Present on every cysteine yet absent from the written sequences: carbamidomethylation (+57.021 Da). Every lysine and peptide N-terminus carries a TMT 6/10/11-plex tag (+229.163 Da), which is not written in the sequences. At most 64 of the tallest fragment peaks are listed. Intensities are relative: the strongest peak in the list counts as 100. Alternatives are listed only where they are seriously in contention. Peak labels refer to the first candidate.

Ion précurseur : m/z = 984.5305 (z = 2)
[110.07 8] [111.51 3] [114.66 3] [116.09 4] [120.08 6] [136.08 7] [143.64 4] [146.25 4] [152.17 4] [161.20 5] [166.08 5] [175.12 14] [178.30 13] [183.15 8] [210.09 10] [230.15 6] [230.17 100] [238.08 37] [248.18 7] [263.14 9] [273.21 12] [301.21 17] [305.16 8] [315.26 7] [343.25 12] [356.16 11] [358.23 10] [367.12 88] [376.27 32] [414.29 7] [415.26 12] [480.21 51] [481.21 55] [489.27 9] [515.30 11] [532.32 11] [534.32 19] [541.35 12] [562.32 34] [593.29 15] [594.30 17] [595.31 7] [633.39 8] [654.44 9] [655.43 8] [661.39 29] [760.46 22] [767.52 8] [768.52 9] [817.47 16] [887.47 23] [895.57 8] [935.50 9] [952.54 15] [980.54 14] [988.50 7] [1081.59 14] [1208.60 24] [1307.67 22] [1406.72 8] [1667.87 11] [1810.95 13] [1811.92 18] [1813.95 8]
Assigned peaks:
* 175.12 = y1 +R
* 532.32 = y4 +PIF
* 887.47 = y8
* 1208.60 = y11 +GYT
* 1307.67 = y12 +V
* 1406.72 = y13 +V
* 1667.87 = y16 +GGF
* 301.21 = b1 +A
* 358.23 = b2 +G
* 415.26 = b3 +G
* 562.32 = b4 +F
* 661.39 = b5 +V
* 760.46 = b6 +V
* 817.47 = b7 +G
* 980.54 = b8 +Y
* 1081.59 = b9 +T
* 305.16 = y2-NH3
* 515.30 = y4-NH3
* 273.21 = a1
* 534.32 = a4
* 633.39 = a5
* 952.54 = a8
* 356.16 = int PSGN
* 120.08 = imm F
* 136.08 = imm Y
* 230.17 = whole tag
Assignment: AGGFVVGYTPSGNPIFR
Confidence in the match: firm
Modified residues: only the fixed ones; Monoisotopic mass: 1967.0468 Da; Matched intensity: 47%; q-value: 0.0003; Residues the ladder does not order: P10-N13, P14-F16

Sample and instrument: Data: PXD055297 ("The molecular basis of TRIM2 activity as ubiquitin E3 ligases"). The study covers Homo sapiens and Mus musculus. The sample: method: TMT isobaric labelling, high pH reversed-phase fractionation, nanoLC-MS/MS DDA; fraction: fraction 3. Peptides were generated by digestion with trypsin. Fragmented using HCD.